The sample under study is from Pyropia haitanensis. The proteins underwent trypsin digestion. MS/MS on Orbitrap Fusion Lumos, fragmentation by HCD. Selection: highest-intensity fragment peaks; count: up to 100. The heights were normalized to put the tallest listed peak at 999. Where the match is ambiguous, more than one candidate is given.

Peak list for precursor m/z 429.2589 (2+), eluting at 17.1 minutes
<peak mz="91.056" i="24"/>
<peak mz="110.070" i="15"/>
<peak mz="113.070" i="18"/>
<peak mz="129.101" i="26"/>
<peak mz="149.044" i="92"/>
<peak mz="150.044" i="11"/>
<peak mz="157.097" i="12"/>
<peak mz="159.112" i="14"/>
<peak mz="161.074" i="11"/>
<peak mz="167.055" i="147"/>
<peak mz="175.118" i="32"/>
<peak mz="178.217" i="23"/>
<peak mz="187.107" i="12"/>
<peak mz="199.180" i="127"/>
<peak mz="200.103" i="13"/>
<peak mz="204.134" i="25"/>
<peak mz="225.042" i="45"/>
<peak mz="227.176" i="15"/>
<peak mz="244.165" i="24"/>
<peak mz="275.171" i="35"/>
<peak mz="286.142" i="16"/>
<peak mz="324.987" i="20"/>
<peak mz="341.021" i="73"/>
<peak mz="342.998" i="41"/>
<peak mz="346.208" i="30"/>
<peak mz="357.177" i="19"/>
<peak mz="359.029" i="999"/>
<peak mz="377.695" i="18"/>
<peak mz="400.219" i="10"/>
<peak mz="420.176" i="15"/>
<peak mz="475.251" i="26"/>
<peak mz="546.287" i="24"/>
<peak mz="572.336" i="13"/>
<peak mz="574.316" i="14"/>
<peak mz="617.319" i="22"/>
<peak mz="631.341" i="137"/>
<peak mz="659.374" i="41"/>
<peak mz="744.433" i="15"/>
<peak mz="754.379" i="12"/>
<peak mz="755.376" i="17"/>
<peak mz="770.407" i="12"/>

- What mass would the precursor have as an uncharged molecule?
  Computed: 856.503 Da. Method: (m/z − 1.00728) × 2.

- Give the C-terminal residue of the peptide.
  Lysine, i.e. K.

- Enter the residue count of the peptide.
  Its length is 9 residues.

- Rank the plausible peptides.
  - LIGVEAAGK: 99%

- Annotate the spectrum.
  y1-H2O = 129.101, y2-NH3 = 187.107, a2 = 199.180, y2 = 204.134, b2 = 227.176, y3 = 275.171, y4 = 346.208, y5 = 475.251, y6 = 574.316, y7 = 631.341